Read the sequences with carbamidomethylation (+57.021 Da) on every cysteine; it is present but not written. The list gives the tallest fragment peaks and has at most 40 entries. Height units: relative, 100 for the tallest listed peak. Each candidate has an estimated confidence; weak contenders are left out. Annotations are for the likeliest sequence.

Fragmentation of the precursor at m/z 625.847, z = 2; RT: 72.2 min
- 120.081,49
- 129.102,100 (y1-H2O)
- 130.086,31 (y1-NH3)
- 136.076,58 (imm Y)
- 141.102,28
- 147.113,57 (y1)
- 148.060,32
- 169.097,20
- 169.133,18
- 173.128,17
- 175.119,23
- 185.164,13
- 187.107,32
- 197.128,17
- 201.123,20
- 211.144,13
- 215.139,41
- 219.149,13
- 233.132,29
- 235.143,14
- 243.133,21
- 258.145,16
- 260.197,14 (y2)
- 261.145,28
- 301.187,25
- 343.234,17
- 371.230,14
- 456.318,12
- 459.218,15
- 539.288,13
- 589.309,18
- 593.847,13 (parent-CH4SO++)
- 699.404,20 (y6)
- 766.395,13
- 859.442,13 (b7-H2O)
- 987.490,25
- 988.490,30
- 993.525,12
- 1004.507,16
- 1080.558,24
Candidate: KYM[Oxidation]LPLDNLK
Assignment confidence: highly likely
Modified residues: oxidation on M3
Molecular formula: C57H95N13O16S
Theoretical neutral mass: 1249.6740 Da
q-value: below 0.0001
Measured neutral mass: 1249.679 Da
Residues whose order the peaks leave open: K1-L4, P5-N8

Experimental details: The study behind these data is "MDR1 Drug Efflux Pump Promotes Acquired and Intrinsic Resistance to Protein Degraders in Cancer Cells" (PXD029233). Organism of origin: Homo sapiens. Protease: trypsin. The technique used to fragment the peptides was HCD.